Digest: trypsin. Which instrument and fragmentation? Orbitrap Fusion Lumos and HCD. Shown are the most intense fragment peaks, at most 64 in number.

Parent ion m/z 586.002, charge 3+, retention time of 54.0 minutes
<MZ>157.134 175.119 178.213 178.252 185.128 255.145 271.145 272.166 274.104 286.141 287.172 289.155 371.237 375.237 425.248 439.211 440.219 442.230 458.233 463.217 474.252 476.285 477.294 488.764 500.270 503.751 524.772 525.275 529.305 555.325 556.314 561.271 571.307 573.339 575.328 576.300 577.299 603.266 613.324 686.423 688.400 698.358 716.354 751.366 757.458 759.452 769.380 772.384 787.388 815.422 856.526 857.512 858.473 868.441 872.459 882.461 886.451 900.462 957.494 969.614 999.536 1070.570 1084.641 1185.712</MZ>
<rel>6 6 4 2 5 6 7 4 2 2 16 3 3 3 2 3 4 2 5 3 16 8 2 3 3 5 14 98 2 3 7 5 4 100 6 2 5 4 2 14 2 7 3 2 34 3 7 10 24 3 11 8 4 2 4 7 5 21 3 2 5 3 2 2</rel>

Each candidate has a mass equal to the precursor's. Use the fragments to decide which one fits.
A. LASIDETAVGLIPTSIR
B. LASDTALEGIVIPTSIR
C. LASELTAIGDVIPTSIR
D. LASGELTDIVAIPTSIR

D, that is, LASGELTDIVAIPTSIR.

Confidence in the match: high
Assignments: 175.119 y1; 375.237 y3; 476.285 y4; 573.339 y5; 287.172 y5^2; 686.423 y6; 757.458 y7; 856.526 y8; 969.614 y9; 1084.641 y10; 185.128 b2; 458.233 b5; 571.307 b6; 787.388 b8; 900.462 b9; 999.536 b10; 1070.570 b11; 555.325 y5-H2O; 556.314 y5-NH3; 440.219 b5-H2O; 769.380 b8-H2O; 882.461 b9-H2O; 157.134 a2; 274.104 SGE internal; 286.141 PTS internal